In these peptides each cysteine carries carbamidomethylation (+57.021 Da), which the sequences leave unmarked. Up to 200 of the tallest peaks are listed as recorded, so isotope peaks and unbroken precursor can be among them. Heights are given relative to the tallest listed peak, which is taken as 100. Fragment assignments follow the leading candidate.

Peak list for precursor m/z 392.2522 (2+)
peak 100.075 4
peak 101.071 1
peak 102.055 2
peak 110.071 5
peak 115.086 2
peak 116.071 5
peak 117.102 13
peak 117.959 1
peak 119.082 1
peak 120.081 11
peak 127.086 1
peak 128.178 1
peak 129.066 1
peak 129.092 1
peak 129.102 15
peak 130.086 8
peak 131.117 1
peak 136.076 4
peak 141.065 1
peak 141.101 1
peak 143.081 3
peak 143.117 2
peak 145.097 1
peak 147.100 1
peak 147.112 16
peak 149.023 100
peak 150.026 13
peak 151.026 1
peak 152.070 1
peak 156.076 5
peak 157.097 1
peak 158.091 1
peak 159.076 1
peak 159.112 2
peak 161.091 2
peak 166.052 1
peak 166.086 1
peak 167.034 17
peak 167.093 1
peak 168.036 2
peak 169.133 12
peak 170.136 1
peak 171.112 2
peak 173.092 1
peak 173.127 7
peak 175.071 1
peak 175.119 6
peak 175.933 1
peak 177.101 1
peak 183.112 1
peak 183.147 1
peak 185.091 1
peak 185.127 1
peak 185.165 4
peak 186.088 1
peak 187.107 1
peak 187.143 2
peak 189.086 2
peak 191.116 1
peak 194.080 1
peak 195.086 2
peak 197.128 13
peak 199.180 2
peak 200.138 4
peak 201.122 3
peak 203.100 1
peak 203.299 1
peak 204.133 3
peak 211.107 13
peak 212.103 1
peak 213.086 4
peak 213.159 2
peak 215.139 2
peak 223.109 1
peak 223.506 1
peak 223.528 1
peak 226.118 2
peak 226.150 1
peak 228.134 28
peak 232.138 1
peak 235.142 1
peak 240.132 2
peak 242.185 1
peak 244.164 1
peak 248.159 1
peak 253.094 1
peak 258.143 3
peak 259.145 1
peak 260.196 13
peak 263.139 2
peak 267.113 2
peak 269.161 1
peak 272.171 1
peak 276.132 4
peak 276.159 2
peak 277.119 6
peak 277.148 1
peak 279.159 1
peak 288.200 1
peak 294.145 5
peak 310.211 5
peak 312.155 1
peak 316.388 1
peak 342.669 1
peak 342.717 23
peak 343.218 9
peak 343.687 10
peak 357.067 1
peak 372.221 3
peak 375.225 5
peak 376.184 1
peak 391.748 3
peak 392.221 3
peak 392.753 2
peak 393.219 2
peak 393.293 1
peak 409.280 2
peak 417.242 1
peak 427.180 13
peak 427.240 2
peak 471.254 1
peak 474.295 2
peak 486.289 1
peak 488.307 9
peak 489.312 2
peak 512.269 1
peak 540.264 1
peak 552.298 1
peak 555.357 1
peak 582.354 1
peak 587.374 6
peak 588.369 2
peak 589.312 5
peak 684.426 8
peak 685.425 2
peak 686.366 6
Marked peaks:
342.72 y6++
147.11 y1
129.10 y1-H2O
197.13 b2
169.13 a2
343.22 y6++ M+1
488.31 y4
130.09 y1-NH3
684.43 y6
587.37 y5
375.23 y3
310.21 PVI internal
258.14 y2-H2O
489.31 y4 M+1
409.28 b4
685.43 y6 M+1
102.06 imm(E)
170.14 a2 M+1
259.15 y2-H2O M+1
Best match: VPVIVEK
Match confidence: moderate, 65%
Other candidates: VPVVEIK (very low, 15%)

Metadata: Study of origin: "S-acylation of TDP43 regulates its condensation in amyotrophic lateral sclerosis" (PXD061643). Organism: Homo sapiens. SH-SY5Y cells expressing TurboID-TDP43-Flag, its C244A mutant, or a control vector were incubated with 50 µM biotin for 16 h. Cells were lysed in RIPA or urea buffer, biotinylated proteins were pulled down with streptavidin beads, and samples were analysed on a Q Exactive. Experimental condition: strain: SH-SY5Y; material: cells; genotype: TurboID-TDP43 C244A mutant; extract: streptavidin pull-down. Enzyme: trypsin. The instrument in this experiment was Q Exactive; ions were fragmented by HCD.